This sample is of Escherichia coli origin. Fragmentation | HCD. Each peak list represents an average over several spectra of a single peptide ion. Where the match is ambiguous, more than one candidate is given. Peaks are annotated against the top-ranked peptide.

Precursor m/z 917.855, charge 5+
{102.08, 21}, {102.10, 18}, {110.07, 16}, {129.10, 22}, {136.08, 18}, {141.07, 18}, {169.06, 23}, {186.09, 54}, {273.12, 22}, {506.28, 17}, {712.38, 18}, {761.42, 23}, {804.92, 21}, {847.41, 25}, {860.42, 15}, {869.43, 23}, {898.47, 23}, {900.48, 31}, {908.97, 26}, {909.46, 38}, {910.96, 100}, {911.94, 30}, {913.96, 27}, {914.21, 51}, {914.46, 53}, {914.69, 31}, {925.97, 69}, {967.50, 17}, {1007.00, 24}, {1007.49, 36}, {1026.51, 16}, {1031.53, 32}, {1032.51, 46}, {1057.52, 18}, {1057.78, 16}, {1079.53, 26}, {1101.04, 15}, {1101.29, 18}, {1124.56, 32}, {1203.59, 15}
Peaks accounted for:
110.07  H immonium
129.10  y1-H2O
136.08  Y immonium
169.06  b2-NH3
186.09  b2
273.12  b3
847.41  y7
914.46  parent-NH3^5
1026.51  b20^2
1031.53  y9
1032.51  y27^3
Ranked matches: {"ANSSTTTAAEPLKMSYVEGLLSSNQKDVLM[Oxidation]EEIIANYHANTK": 0.45, "ANSSTTTAAEPLKM[Oxidation]SYVEGLLSSNQKDVLMEEIIANYHANTK": 0.15}